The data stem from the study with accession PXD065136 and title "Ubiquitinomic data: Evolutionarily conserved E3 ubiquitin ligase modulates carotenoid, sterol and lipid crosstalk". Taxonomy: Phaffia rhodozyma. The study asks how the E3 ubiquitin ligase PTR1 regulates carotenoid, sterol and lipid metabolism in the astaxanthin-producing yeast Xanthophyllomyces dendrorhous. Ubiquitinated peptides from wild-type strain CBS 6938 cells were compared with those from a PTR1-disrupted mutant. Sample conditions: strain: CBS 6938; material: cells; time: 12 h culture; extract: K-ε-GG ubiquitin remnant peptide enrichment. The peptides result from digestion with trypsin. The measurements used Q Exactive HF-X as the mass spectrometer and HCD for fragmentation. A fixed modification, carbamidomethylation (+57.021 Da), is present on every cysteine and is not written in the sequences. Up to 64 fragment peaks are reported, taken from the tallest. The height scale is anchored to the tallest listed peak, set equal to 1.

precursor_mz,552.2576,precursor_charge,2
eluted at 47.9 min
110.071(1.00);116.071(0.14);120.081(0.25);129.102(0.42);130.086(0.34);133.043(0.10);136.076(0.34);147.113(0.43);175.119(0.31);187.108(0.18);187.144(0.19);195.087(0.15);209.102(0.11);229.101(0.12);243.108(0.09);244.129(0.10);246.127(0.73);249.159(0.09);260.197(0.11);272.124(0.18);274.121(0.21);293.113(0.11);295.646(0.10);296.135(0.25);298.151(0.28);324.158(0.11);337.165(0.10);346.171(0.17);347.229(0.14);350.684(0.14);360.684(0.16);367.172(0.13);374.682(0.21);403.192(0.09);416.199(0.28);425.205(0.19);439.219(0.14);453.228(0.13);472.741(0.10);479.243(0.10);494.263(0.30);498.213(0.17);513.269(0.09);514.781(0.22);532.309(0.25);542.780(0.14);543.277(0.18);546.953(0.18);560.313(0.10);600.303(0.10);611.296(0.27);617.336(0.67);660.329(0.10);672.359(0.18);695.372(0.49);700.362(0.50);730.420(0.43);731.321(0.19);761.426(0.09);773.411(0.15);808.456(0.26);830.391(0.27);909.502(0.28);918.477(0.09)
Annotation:
  147.11 y1
  439.22 y3
  731.32 y5
  830.39 y6
  274.12 b2
  129.10 y1-H2O
  130.09 y1-NH3
  133.04 a1
  246.13 a2
  136.08 imm. Y
Likeliest peptide: CLVYEYEK
Match probability: 95%
Modified residues: only the fixed ones
Molecular formula: C50H74N10O16S
Theoretical neutral mass: 1102.5005 Da
Matched intensity: 22%
Bonds covered: 4 of 7
Source protein: Phosphatidylinositol transfer protein SEC14 and related proteins (A0A0F7SIF2)
Organism: Phaffia rhodozyma
Neutral mass: 1102.501 Da
Likely co-fragmented peptide: TGHAMLHTLYGQSLK (3+, m/z 552.96): y2 260.20, b3 296.14, y3 347.23, b4 367.17, b5 498.21, y5 532.31, b6 611.30, y6 695.37, y7 808.46, y8 909.50